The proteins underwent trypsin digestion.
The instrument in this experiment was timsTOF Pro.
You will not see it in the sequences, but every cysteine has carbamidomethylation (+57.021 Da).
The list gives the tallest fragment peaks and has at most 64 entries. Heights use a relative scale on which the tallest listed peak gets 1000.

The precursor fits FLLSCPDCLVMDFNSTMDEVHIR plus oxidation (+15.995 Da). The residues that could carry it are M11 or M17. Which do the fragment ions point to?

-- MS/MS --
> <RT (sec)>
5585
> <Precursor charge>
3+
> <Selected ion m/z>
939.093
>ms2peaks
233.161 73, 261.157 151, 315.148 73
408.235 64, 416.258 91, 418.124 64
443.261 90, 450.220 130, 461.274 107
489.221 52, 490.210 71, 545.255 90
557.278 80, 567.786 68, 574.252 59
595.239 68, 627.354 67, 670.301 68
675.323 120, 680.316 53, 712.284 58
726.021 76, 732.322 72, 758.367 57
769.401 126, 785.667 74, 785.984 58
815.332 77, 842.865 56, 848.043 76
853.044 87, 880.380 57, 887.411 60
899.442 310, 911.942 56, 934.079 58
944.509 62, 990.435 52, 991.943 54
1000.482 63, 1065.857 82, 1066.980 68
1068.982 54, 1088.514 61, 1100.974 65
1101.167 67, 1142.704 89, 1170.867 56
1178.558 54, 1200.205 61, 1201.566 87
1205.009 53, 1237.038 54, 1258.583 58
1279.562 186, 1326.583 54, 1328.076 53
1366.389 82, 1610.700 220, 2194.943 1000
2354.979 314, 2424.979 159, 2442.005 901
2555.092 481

Site assignment: M11 (FLLSCPDCLVM(ox)DFNSTMDEVHIR). On the basis of y7 2+ at 450.220, y7 at 899.442 and y10 at 1201.566, the site that fits is M11, not M17.

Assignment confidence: 99%
Annotated peaks: 899.442 y7 | 450.220 y7 2+ | 1000.482 y8 | 1201.566 y10 | 732.322 y12 2+ | 1610.700 y13 | 911.942 y15 2+ | 991.943 y16 2+ | 2194.943 y18 | 2354.979 y19 | 2442.005 y20 | 2555.092 y21 | 261.157 b2 | 461.274 b4 | 408.235 y3-NH3 | 2424.979 y20-NH3 | 443.261 b4-H2O | 233.161 a2